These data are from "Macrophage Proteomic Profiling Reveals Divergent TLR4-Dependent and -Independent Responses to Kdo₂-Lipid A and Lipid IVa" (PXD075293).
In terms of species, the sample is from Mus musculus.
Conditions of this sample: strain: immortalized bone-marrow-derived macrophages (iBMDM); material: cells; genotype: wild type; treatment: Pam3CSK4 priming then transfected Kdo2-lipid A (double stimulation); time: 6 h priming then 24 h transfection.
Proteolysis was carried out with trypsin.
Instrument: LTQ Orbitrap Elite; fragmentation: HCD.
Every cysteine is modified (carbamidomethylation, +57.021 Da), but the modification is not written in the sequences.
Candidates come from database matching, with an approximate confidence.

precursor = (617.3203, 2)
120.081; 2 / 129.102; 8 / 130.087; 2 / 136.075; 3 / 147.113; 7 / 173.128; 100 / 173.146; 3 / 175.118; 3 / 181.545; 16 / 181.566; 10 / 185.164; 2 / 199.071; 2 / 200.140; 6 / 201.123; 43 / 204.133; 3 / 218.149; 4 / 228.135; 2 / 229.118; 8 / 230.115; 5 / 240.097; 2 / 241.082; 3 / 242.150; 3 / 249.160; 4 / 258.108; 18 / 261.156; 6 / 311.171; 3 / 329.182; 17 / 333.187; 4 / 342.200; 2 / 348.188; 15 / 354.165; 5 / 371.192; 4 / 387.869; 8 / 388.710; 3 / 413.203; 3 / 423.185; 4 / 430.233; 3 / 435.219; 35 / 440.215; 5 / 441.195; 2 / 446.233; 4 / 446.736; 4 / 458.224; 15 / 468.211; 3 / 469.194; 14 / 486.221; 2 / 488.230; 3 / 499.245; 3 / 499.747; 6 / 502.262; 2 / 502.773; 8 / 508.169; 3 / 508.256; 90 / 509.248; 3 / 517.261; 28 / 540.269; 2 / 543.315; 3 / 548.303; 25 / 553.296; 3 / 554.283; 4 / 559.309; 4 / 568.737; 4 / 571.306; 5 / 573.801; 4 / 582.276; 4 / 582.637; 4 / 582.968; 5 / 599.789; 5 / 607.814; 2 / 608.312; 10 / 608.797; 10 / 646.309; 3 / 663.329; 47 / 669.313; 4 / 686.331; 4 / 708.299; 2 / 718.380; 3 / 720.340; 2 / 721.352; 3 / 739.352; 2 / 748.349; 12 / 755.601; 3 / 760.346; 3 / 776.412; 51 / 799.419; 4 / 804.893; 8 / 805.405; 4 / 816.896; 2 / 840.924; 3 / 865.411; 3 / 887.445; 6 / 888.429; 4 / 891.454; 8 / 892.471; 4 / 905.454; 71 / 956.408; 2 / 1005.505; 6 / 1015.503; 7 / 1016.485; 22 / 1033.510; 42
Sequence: SLQELDLSSNK, probability 0.99
Modifications: none
Molecular formula: C51H88N14O21
Mass error: +1.0 ppm
Explained intensity: 74%
Bonds covered: 10 of 10
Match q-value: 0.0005
Source protein: Ribonuclease inhibitor (Rnh1, Q91VI7)
Taxon: Mus musculus
Observed mass: 1232.626 Da
Cleavage: one end was not made by the enzyme
Stretches of unproven order: none
Fragment matches: 147.113 y1, 261.156 y2, 348.188 y3, 435.219 y4, 548.303 y5, 663.329 y6, 776.412 y7, 388.710 y7++, 905.454 y8, 1033.510 y9, 517.261 y9++, 573.801 y10++, 201.123 b2, 329.182 b3, 458.224 b4, 571.306 b5, 686.331 b6, 799.419 b7, 129.102 y1-H2O, 130.087 y1-NH3, 646.309 y6-NH3, 887.445 y8-H2O, 888.429 y8-NH3, 1015.503 y9-H2O, 1016.485 y9-NH3, 508.256 y9-H2O++, 311.171 b3-H2O, 440.215 b4-H2O, 441.195 b4-NH3, 553.296 b5-H2O, 554.283 b5-NH3, 669.313 b6-NH3, 173.128 a2, 543.315 a5, 608.312 parent-H2O++, 229.118 int. LD, 230.115 int. QE-CO, 240.097 int. QE-H2O, 242.150 int. LQ, 258.108 int. QE, 342.200 int. LDL, 371.192 int. LQE, 486.221 int. QELD